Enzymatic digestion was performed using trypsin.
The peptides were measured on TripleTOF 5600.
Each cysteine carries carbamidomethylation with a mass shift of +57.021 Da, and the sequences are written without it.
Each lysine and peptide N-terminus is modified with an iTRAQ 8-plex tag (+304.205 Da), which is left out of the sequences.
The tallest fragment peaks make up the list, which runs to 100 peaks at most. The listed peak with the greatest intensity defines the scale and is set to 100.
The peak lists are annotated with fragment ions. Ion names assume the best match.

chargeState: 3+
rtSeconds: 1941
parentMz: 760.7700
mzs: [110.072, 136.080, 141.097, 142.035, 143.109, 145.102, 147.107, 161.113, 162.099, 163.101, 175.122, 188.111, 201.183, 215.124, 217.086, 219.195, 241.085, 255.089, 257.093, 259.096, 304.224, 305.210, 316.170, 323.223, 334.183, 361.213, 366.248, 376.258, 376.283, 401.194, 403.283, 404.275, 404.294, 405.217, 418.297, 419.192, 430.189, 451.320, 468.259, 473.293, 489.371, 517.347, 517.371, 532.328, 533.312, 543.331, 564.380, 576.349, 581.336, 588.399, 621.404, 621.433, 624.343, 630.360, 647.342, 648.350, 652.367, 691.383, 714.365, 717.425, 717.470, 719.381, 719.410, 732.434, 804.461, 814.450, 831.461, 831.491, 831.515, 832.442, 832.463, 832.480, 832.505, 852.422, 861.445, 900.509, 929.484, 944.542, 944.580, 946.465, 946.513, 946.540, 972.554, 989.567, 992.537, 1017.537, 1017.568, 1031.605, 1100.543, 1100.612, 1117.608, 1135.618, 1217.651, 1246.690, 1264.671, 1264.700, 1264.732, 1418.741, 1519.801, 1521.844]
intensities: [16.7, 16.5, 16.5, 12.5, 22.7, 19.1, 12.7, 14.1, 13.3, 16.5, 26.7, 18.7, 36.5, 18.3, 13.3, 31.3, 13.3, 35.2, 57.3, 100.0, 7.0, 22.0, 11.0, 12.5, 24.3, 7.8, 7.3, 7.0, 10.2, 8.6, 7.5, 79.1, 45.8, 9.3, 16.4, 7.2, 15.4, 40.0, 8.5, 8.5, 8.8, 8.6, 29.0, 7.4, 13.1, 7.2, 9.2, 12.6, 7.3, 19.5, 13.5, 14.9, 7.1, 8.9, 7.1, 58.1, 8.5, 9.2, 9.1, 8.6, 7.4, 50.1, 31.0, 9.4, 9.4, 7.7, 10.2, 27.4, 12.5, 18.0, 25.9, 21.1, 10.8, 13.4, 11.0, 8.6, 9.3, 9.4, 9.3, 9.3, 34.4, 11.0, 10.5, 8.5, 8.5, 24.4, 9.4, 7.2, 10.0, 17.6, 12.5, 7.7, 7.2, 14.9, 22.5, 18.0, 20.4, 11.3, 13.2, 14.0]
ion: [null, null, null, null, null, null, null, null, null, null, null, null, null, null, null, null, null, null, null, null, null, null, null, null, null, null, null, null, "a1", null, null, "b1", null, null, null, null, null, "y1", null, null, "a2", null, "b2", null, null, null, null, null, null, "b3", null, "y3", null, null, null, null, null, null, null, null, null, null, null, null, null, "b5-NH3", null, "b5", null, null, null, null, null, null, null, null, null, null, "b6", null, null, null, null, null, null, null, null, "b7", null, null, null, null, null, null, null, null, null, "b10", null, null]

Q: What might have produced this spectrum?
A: VIAENLSEEEIQGLK
Match probability: 99%

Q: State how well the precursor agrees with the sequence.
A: By calculation the m/z is 760.7684, which means an error of +2.1 ppm.

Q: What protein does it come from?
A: non-specific serine/threonine protein kinase (Ahy_B07g088672, A0A444YF72), residues 400 to 414; number of other genes with the same peptide: 1.